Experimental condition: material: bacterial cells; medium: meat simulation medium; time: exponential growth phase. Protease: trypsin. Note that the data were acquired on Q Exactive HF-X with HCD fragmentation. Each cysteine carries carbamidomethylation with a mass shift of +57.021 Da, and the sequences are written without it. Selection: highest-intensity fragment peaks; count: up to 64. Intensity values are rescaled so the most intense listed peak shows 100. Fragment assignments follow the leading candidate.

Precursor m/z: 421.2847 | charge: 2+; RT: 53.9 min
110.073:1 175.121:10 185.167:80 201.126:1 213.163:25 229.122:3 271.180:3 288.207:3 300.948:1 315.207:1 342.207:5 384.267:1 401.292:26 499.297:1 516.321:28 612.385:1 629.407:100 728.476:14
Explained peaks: y1 at 175.121, y2 at 288.207, y3 at 401.292, y4 at 516.321, y5 at 629.407, y5++ at 315.207, y6 at 728.476, b2 at 213.163, y2-NH3 at 271.180, y3-NH3 at 384.267, y4-NH3 at 499.297, y5-NH3 at 612.385, a2 at 185.167, internal ID-CO at 201.126, internal ID at 229.122, internal IDL at 342.207
Peptide call: LVIDLIR (confidence 99%)
Theoretical neutral mass: 840.5433 Da
Precursor mass error: +13.7 ppm